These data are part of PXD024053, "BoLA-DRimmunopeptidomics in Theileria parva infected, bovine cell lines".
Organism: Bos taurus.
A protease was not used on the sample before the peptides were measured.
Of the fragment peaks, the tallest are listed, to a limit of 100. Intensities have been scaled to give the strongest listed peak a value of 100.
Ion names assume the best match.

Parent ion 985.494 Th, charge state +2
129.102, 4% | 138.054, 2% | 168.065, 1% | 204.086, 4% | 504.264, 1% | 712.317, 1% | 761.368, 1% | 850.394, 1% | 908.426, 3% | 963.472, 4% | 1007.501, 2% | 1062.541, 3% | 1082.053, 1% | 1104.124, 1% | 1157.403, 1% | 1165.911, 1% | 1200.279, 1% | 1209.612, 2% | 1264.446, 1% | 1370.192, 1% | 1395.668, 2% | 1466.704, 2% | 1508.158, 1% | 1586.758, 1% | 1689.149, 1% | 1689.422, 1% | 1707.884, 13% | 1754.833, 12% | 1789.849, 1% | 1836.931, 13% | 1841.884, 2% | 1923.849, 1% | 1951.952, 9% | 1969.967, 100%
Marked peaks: 504.264 (y(4)), 761.368 (y(7)), 850.394 (b(8)), 908.426 (y(8)), 963.472 (b(9)), 1007.501 (y(9)), 1062.541 (b(10)), 1209.612 (b(11)), 1395.668 (b(13)), 1466.704 (b(14)), 1586.758 (y(14)), 1707.884 (b(16)), 1754.833 (y(16)), 1836.931 (b(17)), 1841.884 (y(17)), 1969.967 (prec)
Possible sequences: {"KSPASDTYIVFGEAKIED": 0.99}
Modifications: none
Molecular formula: C88H136N20O31
Calculated monoisotopic mass: 1968.9680 Da
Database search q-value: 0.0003
Species: Bos taurus
Observed mass: 1968.973 Da
Order not fixed by the main ion series: P3-A4, S5-Y8, G12-E13, K15-I16